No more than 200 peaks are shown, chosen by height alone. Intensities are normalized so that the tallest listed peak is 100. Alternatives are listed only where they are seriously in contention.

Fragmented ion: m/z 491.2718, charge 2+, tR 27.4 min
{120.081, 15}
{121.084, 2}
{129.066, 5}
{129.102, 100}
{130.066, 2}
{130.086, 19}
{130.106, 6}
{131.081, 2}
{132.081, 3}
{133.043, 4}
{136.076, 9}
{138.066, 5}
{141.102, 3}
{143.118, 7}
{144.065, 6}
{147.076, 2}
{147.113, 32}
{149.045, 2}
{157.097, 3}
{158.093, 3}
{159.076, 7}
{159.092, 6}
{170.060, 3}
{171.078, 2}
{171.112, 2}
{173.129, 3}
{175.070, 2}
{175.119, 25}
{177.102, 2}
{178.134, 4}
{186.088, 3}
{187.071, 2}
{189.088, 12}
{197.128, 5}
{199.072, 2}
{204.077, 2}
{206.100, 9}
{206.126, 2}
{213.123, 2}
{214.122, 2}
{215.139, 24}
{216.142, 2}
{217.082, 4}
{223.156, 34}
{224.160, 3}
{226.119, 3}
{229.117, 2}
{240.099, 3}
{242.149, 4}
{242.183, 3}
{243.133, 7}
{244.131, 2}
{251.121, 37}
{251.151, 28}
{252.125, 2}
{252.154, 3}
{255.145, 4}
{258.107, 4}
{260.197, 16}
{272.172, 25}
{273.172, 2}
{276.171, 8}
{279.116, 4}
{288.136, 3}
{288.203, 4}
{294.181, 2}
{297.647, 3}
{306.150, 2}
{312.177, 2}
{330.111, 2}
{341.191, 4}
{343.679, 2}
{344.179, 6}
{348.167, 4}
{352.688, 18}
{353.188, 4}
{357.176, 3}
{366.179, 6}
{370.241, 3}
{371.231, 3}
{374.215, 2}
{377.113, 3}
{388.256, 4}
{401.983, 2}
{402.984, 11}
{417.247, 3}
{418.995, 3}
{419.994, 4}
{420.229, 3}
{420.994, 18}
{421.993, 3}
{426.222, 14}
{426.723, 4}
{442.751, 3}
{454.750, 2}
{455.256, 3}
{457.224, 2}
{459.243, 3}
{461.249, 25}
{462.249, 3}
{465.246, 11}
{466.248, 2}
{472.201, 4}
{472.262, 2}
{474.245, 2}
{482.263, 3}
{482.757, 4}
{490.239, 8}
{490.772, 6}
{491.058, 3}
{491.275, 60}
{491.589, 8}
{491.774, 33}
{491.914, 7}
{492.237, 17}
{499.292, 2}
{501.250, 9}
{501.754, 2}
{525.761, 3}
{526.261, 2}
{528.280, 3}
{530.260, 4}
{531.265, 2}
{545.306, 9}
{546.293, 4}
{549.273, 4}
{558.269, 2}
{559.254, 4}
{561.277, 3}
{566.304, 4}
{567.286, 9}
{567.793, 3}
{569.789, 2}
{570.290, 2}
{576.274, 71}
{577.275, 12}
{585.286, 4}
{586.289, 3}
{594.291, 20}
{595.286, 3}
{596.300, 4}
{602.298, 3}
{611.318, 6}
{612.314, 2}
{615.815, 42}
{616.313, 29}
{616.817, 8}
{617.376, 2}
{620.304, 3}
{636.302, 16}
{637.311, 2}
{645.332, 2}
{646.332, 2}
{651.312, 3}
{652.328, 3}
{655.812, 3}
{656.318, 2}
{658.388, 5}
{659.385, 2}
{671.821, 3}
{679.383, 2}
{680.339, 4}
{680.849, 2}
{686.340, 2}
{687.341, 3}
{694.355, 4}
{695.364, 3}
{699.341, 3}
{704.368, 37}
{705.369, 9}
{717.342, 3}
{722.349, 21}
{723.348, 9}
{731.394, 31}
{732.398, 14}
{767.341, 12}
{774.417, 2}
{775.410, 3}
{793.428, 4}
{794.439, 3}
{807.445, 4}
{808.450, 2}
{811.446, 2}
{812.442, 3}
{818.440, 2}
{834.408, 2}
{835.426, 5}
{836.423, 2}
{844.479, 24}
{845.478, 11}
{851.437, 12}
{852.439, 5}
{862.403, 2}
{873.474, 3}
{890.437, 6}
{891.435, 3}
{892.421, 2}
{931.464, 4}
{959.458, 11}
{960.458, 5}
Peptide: HLDVEQLK
Match probability: 99%
PTMs: none; Chemical formula: C43H72N12O14; Theoretical neutral mass: 980.5291 Da; Bonds covered: 7 of 7; Residues whose order the peaks leave open: none
Ion assignments: 147.113 [y1]; 260.197 [y2]; 388.256 [y3]; 731.394 [y6]; 844.479 [y7]; 251.151 [b2]; 366.179 [b3]; 465.246 [b4]; 594.291 [b5]; 297.647 [b5(2+)]; 722.349 [b6]; 835.426 [b7]; 129.102 [y1-H2O]; 130.086 [y1-NH3]; 371.231 [y3-NH3]; 499.292 [y4-H2O]; 348.167 [b3-H2O]; 576.274 [b5-H2O]; 223.156 [a2]; 694.355 [a6]; 482.263 [prec-H2O(2+)]; 482.757 [prec-NH3(2+)]; 491.275 [prec(2+)]; 357.176 [internal VEQ]; 472.201 [internal DVEQ]; 130.106 [y1-H2O M+1]; 224.160 [a2 M+1]; 252.154 [b2 M+1]; 466.248 [b4 M+1]; 491.774 [prec(2+) M+1]; 577.275 [b5-H2O M+1]; 695.364 [a6 M+1]; 723.348 [b6 M+1]; 732.398 [y6 M+1]; 836.423 [b7 M+1]; 845.478 [y7 M+1]

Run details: Source species: Dicentrarchus labrax. The proteins had been digested by trypsin. Instrument: Orbitrap Exploris 480.